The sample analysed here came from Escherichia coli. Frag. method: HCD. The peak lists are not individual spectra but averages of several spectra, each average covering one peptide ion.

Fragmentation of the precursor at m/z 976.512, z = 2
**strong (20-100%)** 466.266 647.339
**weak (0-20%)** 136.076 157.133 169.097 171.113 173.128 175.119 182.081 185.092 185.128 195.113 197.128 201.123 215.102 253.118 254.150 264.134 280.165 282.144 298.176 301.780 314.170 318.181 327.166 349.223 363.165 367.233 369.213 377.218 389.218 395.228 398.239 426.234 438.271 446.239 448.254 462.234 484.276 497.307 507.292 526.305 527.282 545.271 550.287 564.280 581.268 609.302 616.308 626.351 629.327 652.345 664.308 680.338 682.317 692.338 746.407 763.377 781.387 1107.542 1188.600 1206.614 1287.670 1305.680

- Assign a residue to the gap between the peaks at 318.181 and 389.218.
  The gap comes to 71.037. The residue that fits is alanine (A), residue mass 71.037.

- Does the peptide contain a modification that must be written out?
  No modification to report.

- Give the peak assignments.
  182.081 is y1 +Y | 253.118 is y2 +A | 550.287 is y5 +PSI | 647.339 is y6 +P | 746.407 is y7 +V | 171.113 is b2 +VA | 318.181 is b3 +F | 389.218 is b4 +A | 446.239 is b5 +G | 609.302 is b6 +Y | 680.338 is b7 +A | 781.387 is b8 +T | 1107.542 is b12 | 1206.614 is b13 +V | 1305.680 is b14 +V | 629.327 is y6-H2O | 763.377 is b8-H2O | 1188.600 is b13-H2O | 1287.670 is b14-H2O | 652.345 is a7 | 157.133 is internal IA-CO | 169.097 is internal PA | 173.128 is internal SI-CO | 185.092 is internal PS | 185.128 is internal IA | 195.113 is internal PP | 197.128 is internal VP | 201.123 is internal SI | 264.134 is internal PPS-H2O | 280.165 is internal PSI-H2O | 282.144 is internal PPS | 298.176 is internal PSI | 327.166 is internal PATG | 363.165 is internal AGYA | 369.213 is internal PSIA | 395.228 is internal PPSI | 426.234 is internal PATGV | 466.266 is internal PPSIA | 136.076 is immonium Y

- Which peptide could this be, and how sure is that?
    VAFAGYATPATGVVPPSIAY - 99%

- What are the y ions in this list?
  y1, y2, y5, y6 and y7.

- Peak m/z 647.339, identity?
  That peak, m/z 647.339, is y6: the last 6 residues (PPSIAY), charge 1+.